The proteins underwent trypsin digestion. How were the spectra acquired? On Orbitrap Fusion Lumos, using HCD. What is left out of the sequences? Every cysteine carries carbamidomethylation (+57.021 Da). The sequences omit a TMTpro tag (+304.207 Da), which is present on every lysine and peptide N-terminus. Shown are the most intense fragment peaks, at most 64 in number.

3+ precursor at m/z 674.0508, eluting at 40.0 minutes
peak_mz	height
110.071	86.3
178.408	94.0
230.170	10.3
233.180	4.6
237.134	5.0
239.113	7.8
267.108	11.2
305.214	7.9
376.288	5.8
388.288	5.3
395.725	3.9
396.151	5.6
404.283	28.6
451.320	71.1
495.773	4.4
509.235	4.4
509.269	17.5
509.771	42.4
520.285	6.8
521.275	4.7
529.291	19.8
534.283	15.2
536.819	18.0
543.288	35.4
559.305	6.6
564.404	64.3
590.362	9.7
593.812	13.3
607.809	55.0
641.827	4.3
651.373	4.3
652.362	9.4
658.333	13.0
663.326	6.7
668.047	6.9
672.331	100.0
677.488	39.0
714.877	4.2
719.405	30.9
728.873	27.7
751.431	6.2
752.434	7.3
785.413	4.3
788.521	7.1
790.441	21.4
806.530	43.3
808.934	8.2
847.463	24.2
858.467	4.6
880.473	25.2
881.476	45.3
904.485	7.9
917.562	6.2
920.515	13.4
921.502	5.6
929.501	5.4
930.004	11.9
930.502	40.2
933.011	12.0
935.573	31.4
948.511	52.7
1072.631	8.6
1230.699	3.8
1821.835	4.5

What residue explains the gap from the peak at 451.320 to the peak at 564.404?
Gap of 113.084 observed, consistent with residue mass 113.084 for leucine or isoleucine (L/I).

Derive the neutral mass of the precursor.
The m/z less the proton mass (1.00728), all multiplied by 3, is 2019.131 Da.

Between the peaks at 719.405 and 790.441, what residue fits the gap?
gap=71.036; residue=alanine (A); residue mass=71.037

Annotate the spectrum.
672.331 b9²⁺, 110.071 H immonium, 451.320 y1, 564.404 y2, 607.809 b8²⁺, 948.511 b6, 806.530 y4, 930.502 b6-H2O, 677.488 y3, 543.288 b7²⁺, 935.573 y5, 719.405 b3, 404.283 b1, 728.873 b10²⁺, 847.463 b5, 790.441 b4, 536.819 y6²⁺, 534.283 b7-H2O²⁺, 920.515 a6, 267.108 int. HE, 590.362 b2, 1072.631 y6, 808.934 y11²⁺, 305.214 intact tag, 239.113 int. TH, 788.521 y4-H2O, 668.047 parent-H2O³⁺, 663.326 b9-H2O²⁺, 917.562 y5-H2O, 376.288 a1, 396.151 int. HEE, 509.235 int. HEEL, 651.373 y9²⁺, 785.413 b11²⁺, 1230.699 y8

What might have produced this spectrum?
VWEAGTHEELLK, secure, 99%

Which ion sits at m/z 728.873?
The ion observed at m/z 728.873 is b10²⁺. It represents the first 10 residues (VWEAGTHEEL), charge 2+.

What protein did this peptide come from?
Mitochondrial potassium channel ATP-binding subunit (ABCB8, Q9NUT2), residues 687 to 698.

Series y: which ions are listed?
y1, y2, y3, y4, y5, y6, y8, y9 and y11.